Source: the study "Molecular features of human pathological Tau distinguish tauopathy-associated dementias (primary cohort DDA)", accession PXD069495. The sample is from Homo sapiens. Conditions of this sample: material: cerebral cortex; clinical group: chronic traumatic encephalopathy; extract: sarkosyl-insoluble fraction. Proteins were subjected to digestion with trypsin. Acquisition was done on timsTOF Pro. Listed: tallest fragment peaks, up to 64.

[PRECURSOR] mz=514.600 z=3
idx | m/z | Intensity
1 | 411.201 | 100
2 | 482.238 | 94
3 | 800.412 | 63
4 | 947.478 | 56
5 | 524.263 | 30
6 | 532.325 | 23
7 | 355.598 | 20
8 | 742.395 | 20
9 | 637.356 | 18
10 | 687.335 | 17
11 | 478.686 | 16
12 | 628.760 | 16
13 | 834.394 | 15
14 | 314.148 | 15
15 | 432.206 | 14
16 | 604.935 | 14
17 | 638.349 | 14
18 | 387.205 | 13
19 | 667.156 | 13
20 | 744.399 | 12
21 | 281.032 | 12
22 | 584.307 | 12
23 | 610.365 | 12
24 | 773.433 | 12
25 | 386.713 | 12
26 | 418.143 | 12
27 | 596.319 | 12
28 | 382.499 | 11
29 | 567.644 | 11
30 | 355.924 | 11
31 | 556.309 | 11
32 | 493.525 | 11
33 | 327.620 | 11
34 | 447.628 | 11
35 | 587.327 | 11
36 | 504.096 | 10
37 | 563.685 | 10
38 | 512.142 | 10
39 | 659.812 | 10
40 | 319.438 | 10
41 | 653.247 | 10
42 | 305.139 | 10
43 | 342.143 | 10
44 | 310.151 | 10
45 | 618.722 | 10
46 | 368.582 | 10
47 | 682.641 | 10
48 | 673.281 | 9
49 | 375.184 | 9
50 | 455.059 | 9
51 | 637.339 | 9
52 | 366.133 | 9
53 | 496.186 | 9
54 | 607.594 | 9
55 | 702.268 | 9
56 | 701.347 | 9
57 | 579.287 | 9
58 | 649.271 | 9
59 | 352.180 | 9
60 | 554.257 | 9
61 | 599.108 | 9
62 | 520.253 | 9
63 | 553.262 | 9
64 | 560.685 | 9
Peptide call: IHVC(pam)LYFIAPTGH (99%)
PTMs: propionamide on C4
Formula: C73H108N18O17S
Calculated mass: 1540.7861 Da
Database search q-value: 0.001
Source protein: Septin-6 (SEPTIN6, Q14141)
Peptide ends: one end was not made by the enzyme
Order not shown by the fragments: I1-C4, T11-H13
Ion assignments: 314.148 is y3, 411.201 is y4, 482.238 is y5, 742.395 is y7, 524.263 is b4, 637.356 is b5, 800.412 is b6, 947.478 is b7, 637.339 is y11-H2O²⁺, 387.205 is int VC(pam)L